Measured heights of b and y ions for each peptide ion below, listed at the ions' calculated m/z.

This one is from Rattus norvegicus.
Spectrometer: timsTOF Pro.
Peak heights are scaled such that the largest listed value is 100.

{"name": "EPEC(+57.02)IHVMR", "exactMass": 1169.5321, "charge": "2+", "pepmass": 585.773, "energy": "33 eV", "mz_array": [306.16,405.23,542.29,655.37,815.40,944.44], "intensity_array": [100,54,52,71,63,36], "ann": ["y2","y3","y4","y5","y6","y7"]}

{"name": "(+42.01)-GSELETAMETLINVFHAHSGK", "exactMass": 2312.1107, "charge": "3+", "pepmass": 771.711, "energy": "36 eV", "mz_array": [316.11,428.23,429.20,499.26,558.24,636.32,659.29,662.36,730.33,783.39,792.40,827.92,878.45,942.97,943.45,996.50,999.51,1064.03,1109.59,1222.67], "intensity_array": [100,29,52,33,31,15,20,46,27,27,71,9,51,34,33,22,43,54,22,20], "ann": ["b3","y4","b4","y5","b5","y6","b6","y12++","b7","y7","y14++","y15++","y16++","y17++","b17++","y9","y18++","y19++","y10","y11"]}

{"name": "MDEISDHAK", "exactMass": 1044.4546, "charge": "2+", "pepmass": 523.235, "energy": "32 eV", "mz_array": [218.15,247.07,355.21,376.12,470.24,557.27,670.35,799.39,899.36,914.42], "intensity_array": [41,22,41,30,29,62,100,71,21,38], "ann": ["y2","b2","y3","b3","y4","y5","y6","y7","b8","y8"]}

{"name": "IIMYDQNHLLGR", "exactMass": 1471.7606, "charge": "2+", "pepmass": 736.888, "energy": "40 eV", "mz_array": [458.31,595.37,709.41,837.47,952.50,1115.56,1246.60], "intensity_array": [54,72,51,100,31,66,61], "ann": ["y4","y5","y6","y7","y8","y9","y10"]}

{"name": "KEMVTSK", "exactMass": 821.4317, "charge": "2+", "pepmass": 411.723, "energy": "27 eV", "mz_array": [234.14,335.19,434.26,488.25,565.30,589.30,676.33,694.34], "intensity_array": [100,60,52,40,40,7,27,79], "ann": ["y2","y3","y4","b4","y5","b5","b6","y6"]}

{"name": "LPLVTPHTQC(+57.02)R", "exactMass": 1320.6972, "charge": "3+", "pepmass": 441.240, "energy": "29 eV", "mz_array": [211.14,335.15,351.16,399.69,450.21,463.21,499.75,556.29,564.26,604.81,701.31,798.37,899.42,998.48], "intensity_array": [41,48,54,59,53,53,67,69,57,47,100,86,35,15], "ann": ["b2","y2","y5++","y6++","y7++","y3","y8++","y9++","y4","y10++","y5","y6","y7","y8"]}

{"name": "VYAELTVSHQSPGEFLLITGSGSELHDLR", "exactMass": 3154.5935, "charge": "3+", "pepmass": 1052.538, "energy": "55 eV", "mz_array": [288.20,334.18,435.23,463.22,535.76,540.29,576.30,586.29,642.83,653.37,677.35,685.34,699.37,749.86,823.40,869.45,879.94,926.47,971.01,1013.50,1014.52,1070.52,1128.57,1171.57,1215.60,1284.65], "intensity_array": [72,38,46,68,41,57,20,71,42,58,28,62,100,65,58,61,43,45,62,35,8,59,35,20,30,28], "ann": ["y2","b3","y7++","b4","y10++","y4","b5","y11++","y12++","y5","b6","b13++","y13++","b14++","b15++","y7","b16++","y8","y18++","y9","y19++","y10","b10","y11","b11","y12"]}

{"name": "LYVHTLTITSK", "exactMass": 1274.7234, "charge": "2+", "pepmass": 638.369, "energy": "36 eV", "mz_array": [234.14,277.15,335.19,448.28,513.28,549.32,614.33,662.41,727.41,763.46,828.46,900.51,999.58,1042.59], "intensity_array": [46,47,46,45,32,73,35,31,31,63,16,100,56,20], "ann": ["y2","b2","y3","y4","b4","y5","b5","y6","b6","y7","b7","y8","y9","b9"]}

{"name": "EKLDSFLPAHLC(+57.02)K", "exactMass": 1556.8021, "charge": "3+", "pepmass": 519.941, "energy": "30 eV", "mz_array": [307.14,363.19,417.22,420.23,557.29,720.36,725.38], "intensity_array": [72,49,100,69,57,49,79], "ann": ["y2","y6++","b7++","y3","y4","b6","y6"]}

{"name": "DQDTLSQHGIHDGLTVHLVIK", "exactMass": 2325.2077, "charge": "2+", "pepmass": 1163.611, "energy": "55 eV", "mz_array": [359.27,609.41,809.52,979.63,1095.51], "intensity_array": [100,74,86,58,83], "ann": ["y3","y5","y7","y9","b10"]}

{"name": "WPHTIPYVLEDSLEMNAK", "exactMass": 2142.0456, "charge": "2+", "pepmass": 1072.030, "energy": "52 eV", "mz_array": [463.23,635.33,705.36,1036.46,1508.73], "intensity_array": [95,100,70,37,35], "ann": ["y4","b5","y6","y9","y13"]}